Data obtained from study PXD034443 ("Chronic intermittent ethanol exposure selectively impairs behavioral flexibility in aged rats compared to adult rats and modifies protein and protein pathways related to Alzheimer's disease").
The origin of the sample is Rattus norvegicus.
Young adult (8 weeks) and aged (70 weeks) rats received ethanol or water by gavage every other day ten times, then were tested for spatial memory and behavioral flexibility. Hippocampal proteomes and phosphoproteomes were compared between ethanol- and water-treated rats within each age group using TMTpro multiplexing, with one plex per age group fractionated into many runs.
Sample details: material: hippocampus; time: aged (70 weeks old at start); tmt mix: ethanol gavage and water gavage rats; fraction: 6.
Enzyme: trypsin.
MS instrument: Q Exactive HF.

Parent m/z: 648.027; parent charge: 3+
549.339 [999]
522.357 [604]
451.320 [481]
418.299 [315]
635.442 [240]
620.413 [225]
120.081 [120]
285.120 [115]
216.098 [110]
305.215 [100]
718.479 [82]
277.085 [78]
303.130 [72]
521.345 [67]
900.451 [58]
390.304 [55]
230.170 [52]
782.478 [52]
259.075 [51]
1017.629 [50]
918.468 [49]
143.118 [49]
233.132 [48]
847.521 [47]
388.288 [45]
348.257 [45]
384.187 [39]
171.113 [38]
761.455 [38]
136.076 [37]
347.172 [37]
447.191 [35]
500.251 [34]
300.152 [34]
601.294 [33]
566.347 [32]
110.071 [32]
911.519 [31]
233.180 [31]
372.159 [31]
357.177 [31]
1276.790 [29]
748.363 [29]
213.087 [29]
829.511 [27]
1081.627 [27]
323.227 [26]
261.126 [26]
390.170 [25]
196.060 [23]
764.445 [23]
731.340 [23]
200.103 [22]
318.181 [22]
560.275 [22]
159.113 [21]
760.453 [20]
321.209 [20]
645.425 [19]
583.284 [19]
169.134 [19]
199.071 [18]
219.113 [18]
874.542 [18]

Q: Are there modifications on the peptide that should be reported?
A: Yes, modified as follows: oxidation on M12 and a TMTpro tag on K15.

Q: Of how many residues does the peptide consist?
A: It contains 15 residues.

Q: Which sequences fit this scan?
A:
#1 TNSVQAFLGLEM[Oxidation]LAK[TMTpro]: 0.99

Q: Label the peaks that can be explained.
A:
- 451.320: y1
- 522.357: y2
- 635.442: y3
- 782.478: y4
- 911.519: y5
- 1081.627: y7
- 216.098: b2
- 303.130: b3
- 601.294: b6
- 748.363: b7
- 918.468: b9
- 718.479: y4-CH4SO
- 847.521: y5-CH4SO
- 1017.629: y7-CH4SO
- 199.071: b2-NH3
- 285.120: b3-H2O
- 384.187: b4-H2O
- 583.284: b6-H2O
- 731.340: b7-NH3
- 900.451: b9-H2O
- 143.118: internal LG-CO
- 171.113: internal LG
- 200.103: internal QA
- 219.113: internal AF
- 233.132: internal M[Oxidation]L-CO
- 259.075: internal EM[Oxidation]-H2O
- 261.126: internal M[Oxidation]L
- 277.085: internal EM[Oxidation]
- 318.181: internal FLG
- 347.172: internal QAF
- 372.159: internal LEM[Oxidation]-H2O
- 390.170: internal LEM[Oxidation]
- 447.191: internal GLEM[Oxidation]
- 120.081: F immonium
- 305.215: intact tag

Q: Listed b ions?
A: b2, b3, b6, b7 and b9.

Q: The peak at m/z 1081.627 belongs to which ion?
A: The ion observed at m/z 1081.627 is y7. It represents the last 7 residues (GLEMLAK), charge 1+.